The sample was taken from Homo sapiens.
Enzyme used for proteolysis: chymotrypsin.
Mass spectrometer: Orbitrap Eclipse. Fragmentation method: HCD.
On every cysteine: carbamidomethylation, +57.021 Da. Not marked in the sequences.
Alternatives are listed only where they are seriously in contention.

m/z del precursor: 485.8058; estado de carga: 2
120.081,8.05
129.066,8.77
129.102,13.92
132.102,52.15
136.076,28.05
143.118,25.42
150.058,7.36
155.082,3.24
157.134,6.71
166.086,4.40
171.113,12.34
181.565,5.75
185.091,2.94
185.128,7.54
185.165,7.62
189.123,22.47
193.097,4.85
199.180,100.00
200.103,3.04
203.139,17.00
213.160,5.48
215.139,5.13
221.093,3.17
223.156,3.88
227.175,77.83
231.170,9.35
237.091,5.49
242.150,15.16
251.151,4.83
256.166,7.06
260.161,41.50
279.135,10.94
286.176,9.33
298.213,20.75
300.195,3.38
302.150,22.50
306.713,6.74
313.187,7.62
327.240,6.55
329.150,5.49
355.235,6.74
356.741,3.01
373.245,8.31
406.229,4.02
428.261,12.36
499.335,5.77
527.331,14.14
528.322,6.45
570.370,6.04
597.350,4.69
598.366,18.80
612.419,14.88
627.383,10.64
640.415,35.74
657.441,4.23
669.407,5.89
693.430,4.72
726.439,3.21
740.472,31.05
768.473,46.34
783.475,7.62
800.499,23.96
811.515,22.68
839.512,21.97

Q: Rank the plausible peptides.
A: AVTRVIQAL (near certain, 99%)

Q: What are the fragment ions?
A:
132.102: y1
203.139: y2
800.499: y7
171.113: b2
428.261: b4
527.331: b5
640.415: b6
768.473: b7
839.512: b8
185.128: y2-18
313.187: y3-18
783.475: y7-17
143.118: a2
499.335: a5
612.419: a6
811.515: a8

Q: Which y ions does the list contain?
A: y1, y2 and y7.

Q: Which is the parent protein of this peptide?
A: Leucine-rich PPR motif-containing protein, mitochondrial (LRPPRC, P42704), residues 1141 to 1149.